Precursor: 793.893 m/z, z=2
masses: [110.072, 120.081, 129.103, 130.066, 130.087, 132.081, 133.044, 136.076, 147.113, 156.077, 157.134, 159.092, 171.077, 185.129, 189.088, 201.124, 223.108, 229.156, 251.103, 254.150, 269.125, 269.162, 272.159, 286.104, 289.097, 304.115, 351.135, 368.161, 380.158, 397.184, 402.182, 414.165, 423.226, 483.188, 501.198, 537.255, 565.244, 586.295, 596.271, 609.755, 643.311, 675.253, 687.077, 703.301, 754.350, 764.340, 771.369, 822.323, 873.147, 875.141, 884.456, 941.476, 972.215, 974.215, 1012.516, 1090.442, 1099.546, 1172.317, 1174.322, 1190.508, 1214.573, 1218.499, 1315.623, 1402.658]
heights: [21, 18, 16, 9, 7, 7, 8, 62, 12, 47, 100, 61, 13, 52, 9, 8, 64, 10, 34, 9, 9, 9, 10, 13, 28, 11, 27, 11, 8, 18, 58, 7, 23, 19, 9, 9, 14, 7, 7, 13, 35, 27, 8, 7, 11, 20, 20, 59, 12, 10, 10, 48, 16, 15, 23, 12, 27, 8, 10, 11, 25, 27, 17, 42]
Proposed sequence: AISTDSAGLQGYFEK
Posterior probability: 0.99
Matched intensity: 46%
Bonds covered: 12 of 14
Source protein: RRM domain-containing protein (NEMVEDRAFT_v1g129799, A7SSE1)
Taxon: Nematostella vectensis
Termini: one end was not made by the enzyme
Order taken from the database: A1-I2, F13-E14
Matched peaks:
immonium F: 120.081
y1-H2O: 129.103
y1-NH3: 130.087
immonium Y: 136.076
y1: 147.113
a2: 157.134
internal-ST-H2O: 171.077
b2: 185.129
internal-ST: 189.088
internal-IS: 201.124
b3-H2O: 254.150
b3: 272.159
internal-STD-H2O: 286.104
internal-STD: 304.115
internal-GYF: 368.161
y3: 423.226
y4: 586.295
y5: 643.311
y6-NH3: 754.350
y6: 771.369
y7: 884.456
y8: 941.476
y9: 1012.516
y10: 1099.546
y11: 1214.573
y12: 1315.623
y13: 1402.658

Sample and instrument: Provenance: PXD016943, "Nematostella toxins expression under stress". Material from Nematostella vectensis was analysed. Sample details: material: whole polyps (3 females pooled); strain: North Carolina population; treatment: control (20 °C, normal conditions). The digest was prepared with trypsin. The instrument in this experiment was Q Exactive; ions were fragmented by HCD.